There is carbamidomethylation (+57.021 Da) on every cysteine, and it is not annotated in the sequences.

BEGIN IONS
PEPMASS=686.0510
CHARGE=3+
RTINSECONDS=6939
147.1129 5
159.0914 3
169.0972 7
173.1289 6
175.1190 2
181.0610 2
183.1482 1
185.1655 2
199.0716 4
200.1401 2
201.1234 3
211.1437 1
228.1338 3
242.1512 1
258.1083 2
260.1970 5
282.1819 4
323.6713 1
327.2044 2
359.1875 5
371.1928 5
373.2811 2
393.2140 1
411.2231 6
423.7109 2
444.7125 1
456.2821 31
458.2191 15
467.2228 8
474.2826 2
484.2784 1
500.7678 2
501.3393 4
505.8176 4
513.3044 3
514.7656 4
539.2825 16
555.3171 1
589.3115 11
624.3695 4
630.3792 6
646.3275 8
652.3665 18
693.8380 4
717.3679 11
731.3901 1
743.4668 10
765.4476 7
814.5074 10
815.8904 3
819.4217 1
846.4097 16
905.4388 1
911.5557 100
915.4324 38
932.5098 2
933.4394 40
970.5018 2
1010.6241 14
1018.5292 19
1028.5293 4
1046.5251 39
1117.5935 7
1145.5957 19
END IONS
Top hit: RFGLDGAESIVPALEQIIK
Reliability: 0.99
Could also be: none close
Chemical formula: C93H154N24O28 | Precursor mass error: -2.6 ppm | Neutral mass: 2055.131 Da | Order not fixed by the main ion series: R1-L4
Matched peaks: y1 at 147.1129 | internal PA at 169.0972 | internal SI-CO at 173.1289 | internal SI at 201.1234 | internal QI at 242.1512 | internal EQ at 258.1083 | y2 at 260.1970 | internal PAL at 282.1819 | b6^2 at 323.6713 | b7^2 at 359.1875 | internal LEQ at 371.1928 | y3 at 373.2811 | internal PALE at 411.2231 | b8^2 at 423.7109 | y8^2 at 456.2821 | b9-H2O^2 at 458.2191 | b9^2 at 467.2228 | b4 at 474.2826 | internal LEQI at 484.2784 | y4 at 501.3393 | y9^2 at 505.8176 | b10-H2O^2 at 514.7656 | internal PALEQ at 539.2825 | b5 at 589.3115 | y5 at 630.3792 | b6 at 646.3275 | internal PALEQI at 652.3665 | b7 at 717.3679 | y6 at 743.4668 | y7 at 814.5074 | b8 at 846.4097 | y8 at 911.5557 | b9-H2O at 915.4324 | b9 at 933.4394 | y9 at 1010.6241 | a10 at 1018.5292 | b10 at 1046.5251 | a11 at 1117.5935 | b11 at 1145.5957

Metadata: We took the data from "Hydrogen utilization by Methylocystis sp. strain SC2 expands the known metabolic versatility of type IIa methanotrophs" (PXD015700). The sample analysed here came from Methylocystis hydrogenophila. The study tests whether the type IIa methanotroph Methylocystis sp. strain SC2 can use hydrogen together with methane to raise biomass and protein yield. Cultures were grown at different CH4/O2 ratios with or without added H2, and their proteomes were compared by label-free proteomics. The peptides come from proteins digested with trypsin. Spectra were acquired on Q Exactive.